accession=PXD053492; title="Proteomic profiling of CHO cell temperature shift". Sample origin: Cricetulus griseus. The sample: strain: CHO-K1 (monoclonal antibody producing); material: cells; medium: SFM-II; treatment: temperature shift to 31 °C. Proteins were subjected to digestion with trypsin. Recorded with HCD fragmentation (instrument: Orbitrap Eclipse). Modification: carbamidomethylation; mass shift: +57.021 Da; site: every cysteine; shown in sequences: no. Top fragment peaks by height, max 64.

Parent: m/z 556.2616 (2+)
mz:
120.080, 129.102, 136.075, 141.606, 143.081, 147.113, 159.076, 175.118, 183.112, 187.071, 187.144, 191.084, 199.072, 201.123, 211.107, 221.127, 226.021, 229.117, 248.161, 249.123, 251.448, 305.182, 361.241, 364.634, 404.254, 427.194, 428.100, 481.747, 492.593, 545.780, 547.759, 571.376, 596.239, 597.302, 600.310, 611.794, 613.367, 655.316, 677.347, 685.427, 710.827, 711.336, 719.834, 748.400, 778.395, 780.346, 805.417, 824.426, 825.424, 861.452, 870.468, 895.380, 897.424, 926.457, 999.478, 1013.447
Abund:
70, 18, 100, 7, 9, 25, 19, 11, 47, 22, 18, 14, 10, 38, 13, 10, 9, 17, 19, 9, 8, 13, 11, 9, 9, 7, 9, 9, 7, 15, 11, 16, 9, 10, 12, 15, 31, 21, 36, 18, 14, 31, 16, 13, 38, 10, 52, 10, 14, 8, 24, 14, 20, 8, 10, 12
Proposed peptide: DAFTDSAVSAK
Reliability: 90%
Lower-ranked matches: none found
Monoisotopic mass: 1110.5193 Da | Intensity explained: 28% | Bonds covered: 6 of 10 | Observed mass: 1110.509 Da | Order taken from the database: D1-A2, D5-A7, S9-A10
What each peak is: 120.080 [immonium F], 129.102 [y1-H2O], 147.113 [y1], 159.076 [a2], 187.071 [b2], 201.123 [y2-NH3], 305.182 [y3], 404.254 [y4], 547.759 [p-NH3 2+], 677.347 [y7], 778.395 [y8]